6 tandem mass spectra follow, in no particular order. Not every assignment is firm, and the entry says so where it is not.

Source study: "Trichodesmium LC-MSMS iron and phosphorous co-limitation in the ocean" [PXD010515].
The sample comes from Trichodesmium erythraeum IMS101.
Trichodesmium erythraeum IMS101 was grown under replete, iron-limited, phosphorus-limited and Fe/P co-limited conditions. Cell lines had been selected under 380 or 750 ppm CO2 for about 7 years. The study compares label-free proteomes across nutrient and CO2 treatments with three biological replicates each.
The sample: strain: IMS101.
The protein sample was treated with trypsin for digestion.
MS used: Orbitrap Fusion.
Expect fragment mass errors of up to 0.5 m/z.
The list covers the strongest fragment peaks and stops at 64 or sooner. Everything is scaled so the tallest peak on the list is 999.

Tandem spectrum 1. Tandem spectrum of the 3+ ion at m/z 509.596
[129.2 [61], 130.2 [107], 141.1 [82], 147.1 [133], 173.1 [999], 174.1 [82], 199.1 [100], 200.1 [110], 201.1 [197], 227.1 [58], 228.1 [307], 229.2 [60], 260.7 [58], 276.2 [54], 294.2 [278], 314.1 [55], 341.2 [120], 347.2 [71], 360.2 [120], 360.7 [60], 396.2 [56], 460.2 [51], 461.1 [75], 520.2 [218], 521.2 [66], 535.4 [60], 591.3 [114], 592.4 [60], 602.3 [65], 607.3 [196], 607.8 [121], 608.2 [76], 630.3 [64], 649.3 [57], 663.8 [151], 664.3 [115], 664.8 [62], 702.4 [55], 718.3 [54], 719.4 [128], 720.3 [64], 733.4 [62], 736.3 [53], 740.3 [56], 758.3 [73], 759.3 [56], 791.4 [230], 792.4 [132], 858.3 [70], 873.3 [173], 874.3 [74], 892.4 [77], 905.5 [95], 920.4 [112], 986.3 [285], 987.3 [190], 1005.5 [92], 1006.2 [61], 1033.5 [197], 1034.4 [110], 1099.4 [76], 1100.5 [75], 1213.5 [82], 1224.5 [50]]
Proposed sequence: SLINILDESPEFK, carrying a sodium ion in place of a proton (+21.982 Da) at an undetermined site
ID confidence: 0.90
Peak labels:
[129.2 [61] ?, 130.2 [107] ?, 141.1 [82] ?, 147.1 [133] y(1)+, 173.1 [999] a(2)+, 174.1 [82] ?, 199.1 [100] ?, 200.1 [110] ?, 201.1 [197] b(2)+, 227.1 [58] ?, 228.1 [307] ?, 229.2 [60] ?, 260.7 [58] y(4)++, 276.2 [54] y(2)-H2O+, 294.2 [278] y(2)+, 314.1 [55] b(3)+, 341.2 [120] ?, 347.2 [71] ?, 360.2 [120] ?, 360.7 [60] ?, 396.2 [56] b(7)++, 460.2 [51] ?, 461.1 [75] ?, 520.2 [218] y(4)+, 521.2 [66] y(4)+ M+1, 535.4 [60] ?, 591.3 [114] ?, 592.4 [60] ?, 602.3 [65] ?, 607.3 [196] y(5)+, 607.8 [121] y(10)++, 608.2 [76] ?, 630.3 [64] ?, 649.3 [57] ?, 663.8 [151] y(11)++, 664.3 [115] ?, 664.8 [62] ?, 702.4 [55] ?, 718.3 [54] ?, 719.4 [128] ?, 720.3 [64] ?, 733.4 [62] ?, 736.3 [53] y(6)+, 740.3 [56] ?, 758.3 [73] ?, 759.3 [56] ?, 791.4 [230] b(7)+, 792.4 [132] b(7)+ M+1, 858.3 [70] ?, 873.3 [173] y(7)+, 874.3 [74] y(7)+ M+1, 892.4 [77] ?, 905.5 [95] ?, 920.4 [112] b(8)+, 986.3 [285] y(8)+, 987.3 [190] y(8)+ M+1, 1005.5 [92] ?, 1006.2 [61] ?, 1033.5 [197] ?, 1034.4 [110] ?, 1099.4 [76] y(9)+, 1100.5 [75] ?, 1213.5 [82] y(10)+, 1224.5 [50] ?]

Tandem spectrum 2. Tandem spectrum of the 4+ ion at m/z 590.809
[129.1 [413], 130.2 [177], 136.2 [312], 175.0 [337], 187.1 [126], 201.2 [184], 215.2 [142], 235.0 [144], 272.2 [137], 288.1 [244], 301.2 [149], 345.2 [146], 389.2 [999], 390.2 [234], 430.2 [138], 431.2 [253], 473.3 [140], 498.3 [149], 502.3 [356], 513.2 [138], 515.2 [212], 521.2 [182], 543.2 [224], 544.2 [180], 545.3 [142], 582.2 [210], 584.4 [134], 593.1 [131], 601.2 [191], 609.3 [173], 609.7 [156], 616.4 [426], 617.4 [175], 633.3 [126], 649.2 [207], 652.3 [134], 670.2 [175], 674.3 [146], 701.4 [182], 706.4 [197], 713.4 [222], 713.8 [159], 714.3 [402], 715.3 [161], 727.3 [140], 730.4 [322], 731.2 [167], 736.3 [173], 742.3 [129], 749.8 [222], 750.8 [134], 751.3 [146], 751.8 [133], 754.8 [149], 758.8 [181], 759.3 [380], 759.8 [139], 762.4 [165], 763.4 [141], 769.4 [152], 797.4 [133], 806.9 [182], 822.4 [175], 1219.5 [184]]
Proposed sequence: KVSDLYDM(ox)IHPNSLNNLTIR selected as M+1
ID confidence: 0.99
Modified residues: oxidation on M8; Chemical formula: C102H167N29O33S; Calculated monoisotopic mass: 2358.2002 Da; Explained intensity: 42%
Peak labels:
[129.1 [413] ?, 130.2 [177] ?, 136.2 [312] Imm-Y, 175.0 [337] y(1)+, 187.1 [126] ?, 201.2 [184] ?, 215.2 [142] ?, 235.0 [144] ?, 272.2 [137] b(5)++, 288.1 [244] y(2)+, 301.2 [149] ?, 345.2 [146] ?, 389.2 [999] y(3)+, 390.2 [234] y(3)+ M+1, 430.2 [138] b(4)+, 431.2 [253] ?, 473.3 [140] ?, 498.3 [149] ?, 502.3 [356] y(4)+, 513.2 [138] ?, 515.2 [212] ?, 521.2 [182] ?, 543.2 [224] b(5)+, 544.2 [180] ?, 545.3 [142] ?, 582.2 [210] ?, 584.4 [134] ?, 593.1 [131] ?, 601.2 [191] ?, 609.3 [173] ?, 609.7 [156] b(10)++, 616.4 [426] y(5)+, 617.4 [175] y(5)+ M+1, 633.3 [126] ?, 649.2 [207] b(11)-H2O++, 652.3 [134] ?, 670.2 [175] ?, 674.3 [146] ?, 701.4 [182] ?, 706.4 [197] b(6)+, 713.4 [222] y(6)-NH3+, 713.8 [159] ?, 714.3 [402] ?, 715.3 [161] ?, 727.3 [140] ?, 730.4 [322] y(6)+, 731.2 [167] y(6)+ M+1, 736.3 [173] ?, 742.3 [129] ?, 749.8 [222] b(13)-H2O++, 750.8 [134] ?, 751.3 [146] ?, 751.8 [133] ?, 754.8 [149] ?, 758.8 [181] ?, 759.3 [380] b(13)++, 759.8 [139] ?, 762.4 [165] ?, 763.4 [141] ?, 769.4 [152] ?, 797.4 [133] ?, 806.9 [182] ?, 822.4 [175] ?, 1219.5 [184] ?]

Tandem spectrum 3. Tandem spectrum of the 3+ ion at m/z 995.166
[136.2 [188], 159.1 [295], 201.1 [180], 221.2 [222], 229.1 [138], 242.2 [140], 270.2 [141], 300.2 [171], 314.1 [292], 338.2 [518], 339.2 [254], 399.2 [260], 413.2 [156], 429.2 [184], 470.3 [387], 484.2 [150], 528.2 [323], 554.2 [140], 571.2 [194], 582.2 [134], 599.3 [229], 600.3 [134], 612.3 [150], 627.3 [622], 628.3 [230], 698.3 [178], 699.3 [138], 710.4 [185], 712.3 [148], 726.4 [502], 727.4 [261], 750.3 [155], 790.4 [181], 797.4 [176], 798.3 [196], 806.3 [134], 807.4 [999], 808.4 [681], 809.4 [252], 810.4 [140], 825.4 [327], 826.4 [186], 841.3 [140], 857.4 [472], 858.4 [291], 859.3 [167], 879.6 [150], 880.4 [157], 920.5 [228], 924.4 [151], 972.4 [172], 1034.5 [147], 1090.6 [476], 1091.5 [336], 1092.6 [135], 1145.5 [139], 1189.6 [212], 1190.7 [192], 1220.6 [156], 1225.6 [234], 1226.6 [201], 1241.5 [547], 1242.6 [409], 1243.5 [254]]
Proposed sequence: TFTFDKPIFGALLQYPATN(deam)GAIYDYR
ID confidence: 0.75
Peak labels:
[136.2 [188] Imm-Y, 159.1 [295] ?, 201.1 [180] ?, 221.2 [222] a(2)+, 229.1 [138] ?, 242.2 [140] ?, 270.2 [141] ?, 300.2 [171] ?, 314.1 [292] ?, 338.2 [518] y(2)+, 339.2 [254] ?, 399.2 [260] ?, 413.2 [156] ?, 429.2 [184] y(7)++, 470.3 [387] ?, 484.2 [150] ?, 528.2 [323] ?, 554.2 [140] ?, 571.2 [194] ?, 582.2 [134] ?, 599.3 [229] y(4)-NH3+, 600.3 [134] ?, 612.3 [150] b(5)+, 627.3 [622] ?, 628.3 [230] ?, 698.3 [178] ?, 699.3 [138] ?, 710.4 [185] ?, 712.3 [148] y(5)-NH3+ or a(6)+, 726.4 [502] b(13)++, 727.4 [261] ?, 750.3 [155] ?, 790.4 [181] b(14)++, 797.4 [176] ?, 798.3 [196] ?, 806.3 [134] ?, 807.4 [999] ?, 808.4 [681] ?, 809.4 [252] ?, 810.4 [140] ?, 825.4 [327] ?, 826.4 [186] ?, 841.3 [140] ?, 857.4 [472] y(7)+, 858.4 [291] y(7)+ M+1, 859.3 [167] ?, 879.6 [150] ?, 880.4 [157] ?, 920.5 [228] b(16)++, 924.4 [151] ?, 972.4 [172] y(8)+, 1034.5 [147] ?, 1090.6 [476] ?, 1091.5 [336] ?, 1092.6 [135] ?, 1145.5 [139] ?, 1189.6 [212] ?, 1190.7 [192] ?, 1220.6 [156] ?, 1225.6 [234] b(11)+, 1226.6 [201] b(11)+ M+1, 1241.5 [547] y(11)+, 1242.6 [409] y(11)+ M+1, 1243.5 [254] ?]

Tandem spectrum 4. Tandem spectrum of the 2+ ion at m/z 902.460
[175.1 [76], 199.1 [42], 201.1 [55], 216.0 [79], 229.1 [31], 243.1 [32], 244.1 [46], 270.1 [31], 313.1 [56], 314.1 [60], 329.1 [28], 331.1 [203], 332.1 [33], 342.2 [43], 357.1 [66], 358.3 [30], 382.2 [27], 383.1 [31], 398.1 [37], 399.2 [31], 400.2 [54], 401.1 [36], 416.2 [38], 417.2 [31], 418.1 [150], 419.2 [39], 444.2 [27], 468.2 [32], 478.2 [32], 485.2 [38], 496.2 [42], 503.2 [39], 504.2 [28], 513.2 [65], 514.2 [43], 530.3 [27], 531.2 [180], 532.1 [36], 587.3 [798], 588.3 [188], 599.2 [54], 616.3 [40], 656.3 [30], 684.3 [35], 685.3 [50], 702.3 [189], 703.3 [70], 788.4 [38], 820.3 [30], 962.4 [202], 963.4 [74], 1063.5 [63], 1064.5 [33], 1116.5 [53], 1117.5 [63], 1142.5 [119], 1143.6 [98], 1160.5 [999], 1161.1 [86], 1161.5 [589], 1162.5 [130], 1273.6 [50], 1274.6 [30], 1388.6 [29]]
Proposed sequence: LSSQDIPTPYN(deam)GLLER
ID confidence: 0.95
Modified residues: deamidation on N11; Chemical formula: C79H126N20O28; Calculated monoisotopic mass: 1802.9050 Da; Explained intensity: 58%
Peak labels:
[175.1 [76] y(1)+, 199.1 [42] ?, 201.1 [55] b(2)+, 216.0 [79] ?, 229.1 [31] ?, 243.1 [32] ?, 244.1 [46] ?, 270.1 [31] b(3)-H2O+, 313.1 [56] ?, 314.1 [60] ?, 329.1 [28] ?, 331.1 [203] ?, 332.1 [33] ?, 342.2 [43] ?, 357.1 [66] ?, 358.3 [30] ?, 382.2 [27] ?, 383.1 [31] ?, 398.1 [37] b(4)-H2O+, 399.2 [31] ?, 400.2 [54] y(3)-NH3+, 401.1 [36] ?, 416.2 [38] b(4)+, 417.2 [31] y(3)+, 418.1 [150] ?, 419.2 [39] ?, 444.2 [27] ?, 468.2 [32] ?, 478.2 [32] ?, 485.2 [38] ?, 496.2 [42] ?, 503.2 [39] a(5)+, 504.2 [28] ?, 513.2 [65] ?, 514.2 [43] ?, 530.3 [27] y(4)+, 531.2 [180] b(5)+, 532.1 [36] b(5)+ M+1, 587.3 [798] y(5)+, 588.3 [188] y(5)+ M+1, 599.2 [54] ?, 616.3 [40] a(6)+, 656.3 [30] ?, 684.3 [35] y(6)-H2O+, 685.3 [50] y(6)-NH3+, 702.3 [189] y(6)+, 703.3 [70] y(6)+ M+1, 788.4 [38] ?, 820.3 [30] ?, 962.4 [202] y(8)+, 963.4 [74] y(8)+ M+1, 1063.5 [63] y(9)+, 1064.5 [33] y(9)+ M+1, 1116.5 [53] ?, 1117.5 [63] ?, 1142.5 [119] y(10)-H2O+, 1143.6 [98] ?, 1160.5 [999] y(10)+, 1161.1 [86] ?, 1161.5 [589] ?, 1162.5 [130] ?, 1273.6 [50] y(11)+, 1274.6 [30] b(12)+, 1388.6 [29] ?]

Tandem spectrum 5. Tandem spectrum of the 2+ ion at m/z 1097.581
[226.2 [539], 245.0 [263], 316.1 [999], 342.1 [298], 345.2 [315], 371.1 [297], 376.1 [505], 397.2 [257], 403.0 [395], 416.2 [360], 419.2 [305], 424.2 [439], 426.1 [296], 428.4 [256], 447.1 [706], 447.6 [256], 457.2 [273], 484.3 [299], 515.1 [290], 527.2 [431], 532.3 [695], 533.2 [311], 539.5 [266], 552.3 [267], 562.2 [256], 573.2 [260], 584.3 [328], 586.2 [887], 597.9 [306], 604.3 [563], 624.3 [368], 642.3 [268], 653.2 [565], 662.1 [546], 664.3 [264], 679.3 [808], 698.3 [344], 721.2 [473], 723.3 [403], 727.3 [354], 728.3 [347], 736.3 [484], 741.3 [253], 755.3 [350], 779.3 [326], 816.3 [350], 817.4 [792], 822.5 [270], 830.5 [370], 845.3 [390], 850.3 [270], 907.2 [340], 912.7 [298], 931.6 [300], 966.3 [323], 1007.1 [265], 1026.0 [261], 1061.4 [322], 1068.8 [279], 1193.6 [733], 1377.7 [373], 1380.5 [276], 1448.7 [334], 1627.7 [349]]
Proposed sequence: APFMIANALAAC(cam)LAVFTQGVK selected as M+1
ID confidence: 0.99
Modified residues: carbamidomethylation on C12; Chemical formula: C100H161N25O26S2; Calculated monoisotopic mass: 2192.1486 Da; Explained intensity: 28%
Peak labels:
[226.2 [539] ?, 245.0 [263] ?, 316.1 [999] b(3)+, 342.1 [298] ?, 345.2 [315] ?, 371.1 [297] ?, 376.1 [505] ?, 397.2 [257] ?, 403.0 [395] ?, 416.2 [360] ?, 419.2 [305] a(4)+, 424.2 [439] ?, 426.1 [296] ?, 428.4 [256] ?, 447.1 [706] b(4)+, 447.6 [256] ?, 457.2 [273] ?, 484.3 [299] ?, 515.1 [290] ?, 527.2 [431] ?, 532.3 [695] y(5)+, 533.2 [311] y(5)+ M+1, 539.5 [266] ?, 552.3 [267] ?, 562.2 [256] y(10)++, 573.2 [260] ?, 584.3 [328] ?, 586.2 [887] ?, 597.9 [306] ?, 604.3 [563] ?, 624.3 [368] ?, 642.3 [268] ?, 653.2 [565] ?, 662.1 [546] ?, 664.3 [264] ?, 679.3 [808] y(6)+, 698.3 [344] ?, 721.2 [473] ?, 723.3 [403] ?, 727.3 [354] b(7)-H2O+, 728.3 [347] ?, 736.3 [484] ?, 741.3 [253] ?, 755.3 [350] ?, 779.3 [326] ?, 816.3 [350] b(8)+, 817.4 [792] y(16)++, 822.5 [270] ?, 830.5 [370] ?, 845.3 [390] ?, 850.3 [270] ?, 907.2 [340] ?, 912.7 [298] ?, 931.6 [300] ?, 966.3 [323] ?, 1007.1 [265] ?, 1026.0 [261] ?, 1061.4 [322] ?, 1068.8 [279] ?, 1193.6 [733] y(11)+, 1377.7 [373] y(13)+, 1380.5 [276] ?, 1448.7 [334] y(14)+, 1627.7 [349] ?]

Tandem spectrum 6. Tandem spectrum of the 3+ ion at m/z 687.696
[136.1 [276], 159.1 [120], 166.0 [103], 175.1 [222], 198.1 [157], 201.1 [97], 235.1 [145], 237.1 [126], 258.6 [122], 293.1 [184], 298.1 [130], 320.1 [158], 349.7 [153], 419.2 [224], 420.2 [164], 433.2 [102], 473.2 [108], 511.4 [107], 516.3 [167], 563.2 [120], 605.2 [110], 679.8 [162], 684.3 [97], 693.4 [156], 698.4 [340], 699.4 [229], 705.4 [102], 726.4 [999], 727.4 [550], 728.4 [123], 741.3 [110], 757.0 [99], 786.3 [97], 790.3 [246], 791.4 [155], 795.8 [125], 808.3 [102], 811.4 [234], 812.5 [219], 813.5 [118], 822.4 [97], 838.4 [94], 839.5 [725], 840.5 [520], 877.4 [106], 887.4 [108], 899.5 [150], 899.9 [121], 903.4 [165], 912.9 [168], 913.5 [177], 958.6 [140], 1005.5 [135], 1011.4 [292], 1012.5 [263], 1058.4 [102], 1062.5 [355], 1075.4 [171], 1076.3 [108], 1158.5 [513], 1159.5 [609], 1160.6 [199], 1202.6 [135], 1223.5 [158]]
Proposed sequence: YVRPPIIFGDIYRPHAM(ox)
ID confidence: 0.99
Modified residues: oxidation on M17; Chemical formula: C97H145N25O23S; Calculated monoisotopic mass: 2060.0666 Da; Explained intensity: 46%; Peptide ends: one end was not made by the enzyme
Peak labels:
[136.1 [276] Imm-Y, 159.1 [120] ?, 166.0 [103] y(1)+, 175.1 [222] ?, 198.1 [157] ?, 201.1 [97] ?, 235.1 [145] a(2)+, 237.1 [126] y(2)+, 258.6 [122] b(4)++, 293.1 [184] ?, 298.1 [130] ?, 320.1 [158] ?, 349.7 [153] ?, 419.2 [224] b(3)+, 420.2 [164] ?, 433.2 [102] ?, 473.2 [108] ?, 511.4 [107] ?, 516.3 [167] b(4)+, 563.2 [120] ?, 605.2 [110] ?, 679.8 [162] ?, 684.3 [97] ?, 693.4 [156] ?, 698.4 [340] a(6)+, 699.4 [229] ?, 705.4 [102] ?, 726.4 [999] b(6)+, 727.4 [550] b(6)+ M+1, 728.4 [123] ?, 741.3 [110] ?, 757.0 [99] ?, 786.3 [97] ?, 790.3 [246] y(6)+, 791.4 [155] y(6)+ M+1, 795.8 [125] b(13)++, 808.3 [102] ?, 811.4 [234] a(7)+, 812.5 [219] ?, 813.5 [118] ?, 822.4 [97] y(14)++ or b(7)-NH3+, 838.4 [94] ?, 839.5 [725] b(7)+, 840.5 [520] ?, 877.4 [106] ?, 887.4 [108] ?, 899.5 [150] ?, 899.9 [121] y(15)++, 903.4 [165] y(7)+, 912.9 [168] ?, 913.5 [177] b(15)++, 958.6 [140] ?, 1005.5 [135] ?, 1011.4 [292] ?, 1012.5 [263] ?, 1058.4 [102] y(9)-NH3+, 1062.5 [355] ?, 1075.4 [171] y(9)+, 1076.3 [108] y(9)+ M+1, 1158.5 [513] b(10)+, 1159.5 [609] ?, 1160.6 [199] ?, 1202.6 [135] ?, 1223.5 [158] ?]